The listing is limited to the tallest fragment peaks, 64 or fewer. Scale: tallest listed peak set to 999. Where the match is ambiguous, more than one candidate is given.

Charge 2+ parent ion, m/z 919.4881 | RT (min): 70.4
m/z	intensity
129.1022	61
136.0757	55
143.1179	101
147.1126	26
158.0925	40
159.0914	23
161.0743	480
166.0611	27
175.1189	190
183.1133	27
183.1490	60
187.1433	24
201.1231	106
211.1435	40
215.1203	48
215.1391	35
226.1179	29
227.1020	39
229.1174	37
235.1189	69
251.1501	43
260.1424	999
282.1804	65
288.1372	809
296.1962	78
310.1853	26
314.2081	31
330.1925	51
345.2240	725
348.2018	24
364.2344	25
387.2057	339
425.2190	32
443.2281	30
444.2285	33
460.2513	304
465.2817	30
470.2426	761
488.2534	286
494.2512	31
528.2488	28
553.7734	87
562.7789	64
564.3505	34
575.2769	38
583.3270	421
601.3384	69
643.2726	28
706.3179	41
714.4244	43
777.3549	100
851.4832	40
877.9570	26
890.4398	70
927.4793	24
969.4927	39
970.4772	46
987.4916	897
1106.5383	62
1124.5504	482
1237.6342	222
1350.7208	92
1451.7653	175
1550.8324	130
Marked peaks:
mz,ion
260.1424,a2
987.4916,y9
288.1372,b2
470.2426,b4-18
345.2240,y3
1124.5504,y10
161.0743,a1
583.3270,b5-18
387.2057,b3
460.2513,y4
488.2534,b4
1237.6342,y11
175.1189,y1
1451.7653,y13
1550.8324,y14
201.1231,internal VT
777.3549,y7
1350.7208,y12
553.7734,y10-18^2
296.1962,internal VTL-18
890.4398,y8
235.1189,internal HP
601.3384,b5
282.1804,internal PIA
562.7789,y10^2
1106.5383,y10-18
183.1490,internal PI-28
714.4244,b6
251.1501,internal IH
706.3179,y6
851.4832,b7
211.1435,internal PI
158.0925,y1-17
575.2769,y5
215.1391,internal TL
494.2512,y9^2
314.2081,internal VTL
443.2281,y4-17
465.2817,internal TLIH
528.2488,internal PIAMD
643.2726,internal PIAMDD
183.1133,internal VT-18
364.2344,internal LIH
348.2018,internal IHP
187.1433,internal TL-28
Hits:
1. (+57.02)-MVVTLIHPIAMDDGLR (moderate, 75%)
Precursor neutral mass: 1836.962 Da

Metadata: Species: Escherichia coli. The protease here was trypsin. MS/MS on Q Exactive, fragmentation by HCD.